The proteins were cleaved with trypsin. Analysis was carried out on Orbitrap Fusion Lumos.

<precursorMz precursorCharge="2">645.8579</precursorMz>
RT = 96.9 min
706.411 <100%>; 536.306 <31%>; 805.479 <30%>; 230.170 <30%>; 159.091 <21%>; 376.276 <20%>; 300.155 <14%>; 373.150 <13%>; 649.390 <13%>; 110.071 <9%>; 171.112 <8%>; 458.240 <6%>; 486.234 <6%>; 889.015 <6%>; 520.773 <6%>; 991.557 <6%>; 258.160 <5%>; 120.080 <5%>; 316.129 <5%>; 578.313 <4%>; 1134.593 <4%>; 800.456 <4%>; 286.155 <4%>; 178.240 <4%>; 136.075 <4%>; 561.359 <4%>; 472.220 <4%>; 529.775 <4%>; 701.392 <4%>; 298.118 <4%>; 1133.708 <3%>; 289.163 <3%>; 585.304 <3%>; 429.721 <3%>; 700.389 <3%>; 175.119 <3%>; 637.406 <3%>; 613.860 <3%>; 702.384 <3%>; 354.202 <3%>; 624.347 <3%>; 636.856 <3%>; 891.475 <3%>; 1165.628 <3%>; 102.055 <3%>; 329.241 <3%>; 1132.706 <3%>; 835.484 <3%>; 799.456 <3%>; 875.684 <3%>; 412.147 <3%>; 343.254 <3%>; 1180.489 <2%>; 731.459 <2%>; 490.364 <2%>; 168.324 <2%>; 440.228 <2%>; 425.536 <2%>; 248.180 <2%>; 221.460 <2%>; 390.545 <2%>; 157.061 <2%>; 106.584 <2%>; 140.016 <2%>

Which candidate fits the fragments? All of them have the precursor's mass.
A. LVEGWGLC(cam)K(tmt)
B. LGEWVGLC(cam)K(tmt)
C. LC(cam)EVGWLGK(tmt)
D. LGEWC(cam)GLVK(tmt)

(B)
Ion types: b and y; matched: 5 for A, 10 for B, 1 for C and 6 for D.

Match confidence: near certain, 99%
Interpreted peaks:
706.411 → y(4)
536.306 → y(2)
805.479 → y(5)
230.170 → tag ion
159.091 → immonium W
376.276 → y(1)
300.155 → b(3)
373.150 → int GEW
649.390 → y(3)
171.112 → b(2)
458.240 → a(4)
486.234 → b(4)
991.557 → y(6)
258.160 → int WV-CO
316.129 → int EW
286.155 → int WV
472.220 → int GEWV
298.118 → int EW-H2O
585.304 → b(5)
636.856 → precursor-H2O²⁺
102.055 → immonium E